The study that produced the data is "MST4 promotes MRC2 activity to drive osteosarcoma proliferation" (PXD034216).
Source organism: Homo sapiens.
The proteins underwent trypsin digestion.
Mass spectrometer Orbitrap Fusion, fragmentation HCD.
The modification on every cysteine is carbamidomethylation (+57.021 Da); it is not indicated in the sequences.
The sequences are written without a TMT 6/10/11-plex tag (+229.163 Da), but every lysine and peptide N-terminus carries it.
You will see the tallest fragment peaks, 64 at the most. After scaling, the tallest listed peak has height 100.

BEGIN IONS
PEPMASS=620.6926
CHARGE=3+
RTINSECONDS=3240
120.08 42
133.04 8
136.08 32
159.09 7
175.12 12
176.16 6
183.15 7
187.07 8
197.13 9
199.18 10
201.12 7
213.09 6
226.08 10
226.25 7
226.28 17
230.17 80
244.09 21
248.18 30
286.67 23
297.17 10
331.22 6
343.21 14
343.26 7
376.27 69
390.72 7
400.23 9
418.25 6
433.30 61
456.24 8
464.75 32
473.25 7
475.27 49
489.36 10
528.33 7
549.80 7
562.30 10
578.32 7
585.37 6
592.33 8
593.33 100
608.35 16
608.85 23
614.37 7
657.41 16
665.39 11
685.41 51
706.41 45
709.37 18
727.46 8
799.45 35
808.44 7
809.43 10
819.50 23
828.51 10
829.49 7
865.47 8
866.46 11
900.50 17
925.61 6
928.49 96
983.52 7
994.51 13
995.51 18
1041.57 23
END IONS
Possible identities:
1. TSGPLNEILICGK, almost certain
Elemental formula: C76[13C]8H144N18[15N]2O24S; Theoretical neutral mass: 1859.0592 Da; Share of listed intensity explained: 57%; Bond coverage: 11 of 12; Protein's organism: Homo sapiens; Stretches of unproven order: P4-L5
Assigned peaks: 376.27 is y1 | 433.30 is y2 | 593.33 is y3 | 297.17 is y3++ | 706.41 is y4 | 819.50 is y5 | 331.22 is b1 | 418.25 is b2 | 475.27 is b3 | 685.41 is b5 | 799.45 is b6 | 928.49 is b7 | 1041.57 is b8 | 657.41 is a5 | 900.50 is a7 | 226.08 is internal NE-H2O | 244.09 is internal NE | 133.04 is Imm-C(cam) | 230.17 is intact tag